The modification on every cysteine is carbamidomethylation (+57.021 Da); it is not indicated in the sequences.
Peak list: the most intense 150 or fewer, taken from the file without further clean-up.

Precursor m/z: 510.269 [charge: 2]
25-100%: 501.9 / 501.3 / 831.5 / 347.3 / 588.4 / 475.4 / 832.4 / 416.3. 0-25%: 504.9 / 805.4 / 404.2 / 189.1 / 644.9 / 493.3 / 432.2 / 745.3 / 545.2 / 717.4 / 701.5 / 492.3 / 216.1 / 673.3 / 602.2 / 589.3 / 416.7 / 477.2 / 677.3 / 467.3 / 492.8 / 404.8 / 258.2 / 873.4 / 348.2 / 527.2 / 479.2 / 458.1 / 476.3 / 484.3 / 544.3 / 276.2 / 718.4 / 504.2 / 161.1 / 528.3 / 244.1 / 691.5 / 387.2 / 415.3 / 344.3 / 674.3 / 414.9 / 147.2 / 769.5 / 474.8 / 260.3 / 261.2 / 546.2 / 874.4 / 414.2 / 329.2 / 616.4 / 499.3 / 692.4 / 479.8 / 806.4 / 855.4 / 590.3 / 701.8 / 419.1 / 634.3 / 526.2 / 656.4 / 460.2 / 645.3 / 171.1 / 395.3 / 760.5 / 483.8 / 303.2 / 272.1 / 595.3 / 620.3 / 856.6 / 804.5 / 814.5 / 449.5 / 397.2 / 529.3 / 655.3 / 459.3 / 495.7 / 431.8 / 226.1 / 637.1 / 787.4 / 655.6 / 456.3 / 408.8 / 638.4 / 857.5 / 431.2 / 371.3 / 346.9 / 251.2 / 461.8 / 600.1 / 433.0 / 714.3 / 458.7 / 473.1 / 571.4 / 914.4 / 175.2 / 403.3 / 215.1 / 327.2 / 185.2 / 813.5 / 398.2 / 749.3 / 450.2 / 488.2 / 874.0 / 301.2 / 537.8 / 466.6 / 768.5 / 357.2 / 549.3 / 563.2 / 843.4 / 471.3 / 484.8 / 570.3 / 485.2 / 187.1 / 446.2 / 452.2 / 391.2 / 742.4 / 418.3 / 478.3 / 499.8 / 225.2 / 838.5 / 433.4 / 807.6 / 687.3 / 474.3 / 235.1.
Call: STNELQSLK (prob. 0.99)
Modifications: none
Chemical formula: C42H74N12O17
Calculated mass: 1018.5295 Da
Bonds covered: 7 of 8
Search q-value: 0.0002
Ion assignments:
147.2 → y(1)+
161.1 → a(2)+
171.1 → b(2)-H2O+
189.1 → b(2)+
260.3 → y(2)+
303.2 → b(3)+
329.2 → y(3)-H2O+
347.3 → y(3)+
404.2 → a(4)+
414.2 → b(4)-H2O+
416.3 → y(7)++
432.2 → b(4)+
433.0 → b(4)+ isotope
475.4 → y(4)+
476.3 → y(4)+ isotope
501.3 → p-H2O++
527.2 → b(5)-H2O+
545.2 → b(5)+
546.2 → b(5)+ isotope
588.4 → y(5)+
589.3 → y(5)+ isotope
656.4 → b(6)-NH3+
673.3 → b(6)+
674.3 → b(6)+ isotope
717.4 → y(6)+
718.4 → y(6)+ isotope
814.5 → y(7)-NH3+
831.5 → y(7)+
832.4 → y(7)+ isotope
855.4 → b(8)-H2O+
873.4 → b(8)+

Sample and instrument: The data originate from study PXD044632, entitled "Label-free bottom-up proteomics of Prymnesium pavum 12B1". Species sampled: Prymnesium parvum. Sample conditions: strain: 12B1; material: lyophilized cell pellet; extract: tryptic peptides (urea/SDS lysate). Digest: trypsin. Recorded with CID fragmentation (instrument: Orbitrap Fusion). Low-resolution MS/MS; allow 0.5 m/z on fragment masses.